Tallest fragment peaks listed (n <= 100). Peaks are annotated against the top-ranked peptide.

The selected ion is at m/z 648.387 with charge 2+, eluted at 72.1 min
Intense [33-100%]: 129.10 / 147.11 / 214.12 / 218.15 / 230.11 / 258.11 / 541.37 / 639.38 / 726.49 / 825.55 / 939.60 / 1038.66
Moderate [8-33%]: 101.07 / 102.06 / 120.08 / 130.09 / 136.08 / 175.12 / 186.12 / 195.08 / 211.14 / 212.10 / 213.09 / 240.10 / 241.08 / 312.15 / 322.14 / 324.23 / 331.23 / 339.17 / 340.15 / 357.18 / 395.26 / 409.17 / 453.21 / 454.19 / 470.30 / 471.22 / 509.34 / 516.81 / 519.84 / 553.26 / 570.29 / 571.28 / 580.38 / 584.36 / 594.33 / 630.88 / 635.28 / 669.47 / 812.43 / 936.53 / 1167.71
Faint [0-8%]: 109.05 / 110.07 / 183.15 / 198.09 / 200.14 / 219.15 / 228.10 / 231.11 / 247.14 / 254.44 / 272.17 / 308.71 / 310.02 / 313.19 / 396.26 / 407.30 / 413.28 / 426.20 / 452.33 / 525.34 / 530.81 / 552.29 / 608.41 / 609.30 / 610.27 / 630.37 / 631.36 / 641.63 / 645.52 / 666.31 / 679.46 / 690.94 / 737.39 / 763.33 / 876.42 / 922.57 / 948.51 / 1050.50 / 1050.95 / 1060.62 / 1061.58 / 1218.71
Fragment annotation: a1 at 101.07 | imm(E) at 102.06 | y1-H2O at 129.10 | y1-NH3 at 130.09 | y1 at 147.11 | internal PL-CO at 183.15 | internal GK at 186.12 | y2-H2O at 200.14 | internal PL at 211.14 | internal VN at 214.12 | y2 at 218.15 | a2 at 230.11 | b2-H2O at 240.10 | b2-NH3 at 241.08 | b2 at 258.11 | internal VNV at 313.19 | internal PLI at 324.23 | y3 at 331.23 | b3-H2O at 339.17 | b3-NH3 at 340.15 | b3 at 357.18 | internal PLIA at 395.26 | internal GKPL at 396.26 | y8²⁺ at 413.28 | b4-H2O at 453.21 | b4-NH3 at 454.19 | y9²⁺ at 470.30 | b4 at 471.22 | y10²⁺ at 519.84 | b10-H2O²⁺ at 530.81 | y5 at 541.37 | b5-NH3 at 553.26 | b5 at 570.29 | y11²⁺ at 584.36 | b6-H2O at 609.30 | p-H2O²⁺ at 639.38 | y6 at 669.47 | y7 at 726.49 | b7-H2O at 737.39 | y8 at 825.55 | y9-NH3 at 922.57 | y9 at 939.60 | b9-NH3 at 948.51 | y10 at 1038.66 | y11 at 1167.71
First choice: QEVNVGKPLIAK, 99%
Modified residues: none
Elemental formula: C58H102N16O17
Theoretical neutral mass: 1294.7609 Da
Explained intensity: 75%
Organism: Homo sapiens

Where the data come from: Source organism: Homo sapiens. The digest was prepared with trypsin. Note that fragmentation was by HCD.